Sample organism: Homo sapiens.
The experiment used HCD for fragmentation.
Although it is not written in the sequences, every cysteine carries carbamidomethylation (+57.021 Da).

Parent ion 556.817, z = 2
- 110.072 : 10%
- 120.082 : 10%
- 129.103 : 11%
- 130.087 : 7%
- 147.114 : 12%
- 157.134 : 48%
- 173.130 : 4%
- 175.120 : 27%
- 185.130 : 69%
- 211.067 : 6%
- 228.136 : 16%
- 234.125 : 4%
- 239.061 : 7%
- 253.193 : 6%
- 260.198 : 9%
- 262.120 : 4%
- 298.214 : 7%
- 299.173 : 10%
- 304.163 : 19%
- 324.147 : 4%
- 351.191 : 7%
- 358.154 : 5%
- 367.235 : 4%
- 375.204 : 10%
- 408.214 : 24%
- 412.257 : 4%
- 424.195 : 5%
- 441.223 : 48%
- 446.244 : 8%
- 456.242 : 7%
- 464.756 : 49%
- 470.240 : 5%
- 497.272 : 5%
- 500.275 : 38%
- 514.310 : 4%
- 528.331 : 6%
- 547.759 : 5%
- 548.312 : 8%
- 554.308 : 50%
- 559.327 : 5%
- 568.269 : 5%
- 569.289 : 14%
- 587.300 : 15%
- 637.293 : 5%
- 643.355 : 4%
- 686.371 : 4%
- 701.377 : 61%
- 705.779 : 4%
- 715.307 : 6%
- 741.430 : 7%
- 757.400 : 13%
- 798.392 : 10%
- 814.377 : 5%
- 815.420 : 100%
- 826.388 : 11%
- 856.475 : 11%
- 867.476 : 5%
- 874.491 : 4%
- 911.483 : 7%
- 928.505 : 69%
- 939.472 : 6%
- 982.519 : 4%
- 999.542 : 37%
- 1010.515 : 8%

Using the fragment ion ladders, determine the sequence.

A precursor at m/z 556.817 with charge 2+ means a neutral mass of 1111.619 Da.

y series read C-terminus first; origin at water plus a proton (19.018):
y1 175.120: +156.102 = R
y2 304.163: +129.043 = E
y3 441.223: +137.060 = H
y4 554.308: +113.085 = L/I
y5 701.377: +147.069 = F
y6 815.420: +114.043 = N
y7 928.505: +113.085 = L/I
y8 999.542: +71.037 = A
From the end of the y ladder to the whole peptide (MH+): 113.08 = L/I

b ladder from the N-terminus, baseline proton = 1.007:
b2 185.130: +184.123 = maybe A + L/I; order not shown
b3 298.214: +113.084 = L/I
b4 412.257: +114.043 = N
b5 559.327: +147.070 = F

So the match is IALNFLHER, and its mass works out to 1111.614 Da. Note that the steps do not separate L from I.

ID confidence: very high, 99%
Fragment ions: y1 at 175.120, y2 at 304.163, y3 at 441.223, y4 at 554.308, y5 at 701.377, y5++ at 351.191, y6 at 815.420, y6++ at 408.214, y7 at 928.505, y7++ at 464.756, y8 at 999.542, y8++ at 500.275, b2 at 185.130, b3 at 298.214, b4 at 412.257, b5 at 559.327, y3-NH3 at 424.195, y6-NH3 at 798.392, y7-NH3 at 911.483, y7-NH3++ at 456.242, y8-NH3 at 982.519, a2 at 157.134, LN internal at 228.136, NF-CO internal at 234.125, NF internal at 262.120, ALN internal at 299.173, LNF internal at 375.204, ALNF internal at 446.244, Imm-H at 110.072, Imm-F at 120.082